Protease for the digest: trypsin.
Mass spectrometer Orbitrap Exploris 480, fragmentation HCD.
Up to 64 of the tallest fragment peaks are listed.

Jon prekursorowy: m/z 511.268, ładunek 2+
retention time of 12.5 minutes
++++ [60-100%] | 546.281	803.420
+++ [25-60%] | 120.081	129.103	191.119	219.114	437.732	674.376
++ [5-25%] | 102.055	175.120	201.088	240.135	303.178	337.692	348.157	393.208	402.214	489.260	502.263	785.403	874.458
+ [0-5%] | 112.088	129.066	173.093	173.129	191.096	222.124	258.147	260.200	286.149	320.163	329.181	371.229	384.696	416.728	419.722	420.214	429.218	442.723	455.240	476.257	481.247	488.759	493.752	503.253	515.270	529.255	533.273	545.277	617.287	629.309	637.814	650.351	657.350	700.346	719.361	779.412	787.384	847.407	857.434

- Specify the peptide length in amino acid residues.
  8 residues long.

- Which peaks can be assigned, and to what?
  175.120 is y1 +R | 303.178 is y2 +Q | 489.260 is y3 +W | 546.281 is y4 +G | 674.376 is y5 +K | 337.692 is y5++ | 803.420 is y6 +E | 402.214 is y6++ | 874.458 is y7 +A | 437.732 is y7++ | 219.114 is b2 +FA | 348.157 is b3 +E | 476.257 is b4 +K | 533.273 is b5 +G | 719.361 is b6 +W | 847.407 is b7 +Q | 286.149 is y2-NH3 | 529.255 is y4-NH3 | 657.350 is y5-NH3 | 329.181 is y5-NH3++ | 785.403 is y6-H2O | 393.208 is y6-H2O++ | 857.434 is y7-NH3 | 429.218 is y7-NH3++ | 191.119 is a2 | 320.163 is a3 | 502.263 is p-H2O++ | 173.093 is internal AE-CO | 201.088 is internal AE | 240.135 is internal EK-H2O | 258.147 is internal EK | 102.055 is imm E | 112.088 is imm R-NH3 | 120.081 is imm F

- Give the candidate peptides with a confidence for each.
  {"FAEKGWQR": "99%"}

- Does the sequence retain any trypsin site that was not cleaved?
  Yes, 1; the enzyme did not cut after K4.